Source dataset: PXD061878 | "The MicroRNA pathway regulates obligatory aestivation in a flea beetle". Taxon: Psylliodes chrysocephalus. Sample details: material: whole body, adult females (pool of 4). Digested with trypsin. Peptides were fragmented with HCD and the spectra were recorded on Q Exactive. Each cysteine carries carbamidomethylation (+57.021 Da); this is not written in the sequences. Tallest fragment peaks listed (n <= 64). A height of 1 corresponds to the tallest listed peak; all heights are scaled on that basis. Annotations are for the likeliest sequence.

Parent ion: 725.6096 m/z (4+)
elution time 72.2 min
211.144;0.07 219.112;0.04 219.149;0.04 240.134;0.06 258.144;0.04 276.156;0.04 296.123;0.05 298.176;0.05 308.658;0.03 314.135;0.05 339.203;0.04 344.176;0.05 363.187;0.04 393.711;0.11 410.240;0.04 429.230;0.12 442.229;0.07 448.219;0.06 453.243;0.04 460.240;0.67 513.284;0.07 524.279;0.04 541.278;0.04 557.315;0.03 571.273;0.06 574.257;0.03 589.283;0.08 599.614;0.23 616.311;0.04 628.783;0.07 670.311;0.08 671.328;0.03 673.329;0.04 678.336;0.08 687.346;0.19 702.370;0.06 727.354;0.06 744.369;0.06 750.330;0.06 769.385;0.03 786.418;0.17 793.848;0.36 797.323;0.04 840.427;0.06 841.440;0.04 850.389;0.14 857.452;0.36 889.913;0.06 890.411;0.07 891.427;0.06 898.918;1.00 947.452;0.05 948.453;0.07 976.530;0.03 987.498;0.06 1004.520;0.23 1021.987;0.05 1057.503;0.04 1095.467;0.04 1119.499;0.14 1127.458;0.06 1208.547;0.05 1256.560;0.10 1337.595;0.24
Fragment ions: 276.156: y2 +EK | 363.187: y3 +S | 460.240: y4 +P | 589.283: y5 +E | 702.370: y6 +L | 947.452: y8 +NM | 1119.499: y10 +GD | 1256.560: y11 +H | 628.783: y11²⁺ | 750.330: y13²⁺ +GW | 793.848: y14²⁺ +S | 850.389: y15²⁺ +I | 898.918: y16²⁺ +P | 599.614: y16³⁺ | 948.453: y17²⁺ +V | 1021.987: y18²⁺ +F | 1057.503: y19²⁺ +A | 448.219: b4 | 616.311: b6 +PA | 687.346: b7 +A | 786.418: b8 +V | 857.452: b9 +A | 1004.520: b10 +F | 258.144: y2-H2O | 442.229: y4-H2O | 571.273: y5-H2O | 889.913: y16-H2O²⁺ | 890.411: y16-NH3²⁺ | 769.385: b8-NH3 | 840.427: b9-NH3 | 987.498: b10-NH3 | 976.530: a10 | 211.144: int. PI | 219.112: int. AF | 240.134: int. PAA | 296.123: int. EPS-H2O | 298.176: int. PIS | 314.135: int. EPS | 339.203: int. PAAV | 410.240: int. PAAVA | 541.278: int. PISGW | 678.336: int. PISGWH
First choice: IGYNPAAVAFVPISGWHGDNMLEPSEK [high, 99%]
Mods: none
Elemental formula: C132H195N33O39S
Calculated mass: 2898.4011 Da
Share of listed intensity explained: 79%
Bond coverage: 18 of 26
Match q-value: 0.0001
Precursor neutral mass: 2898.409 Da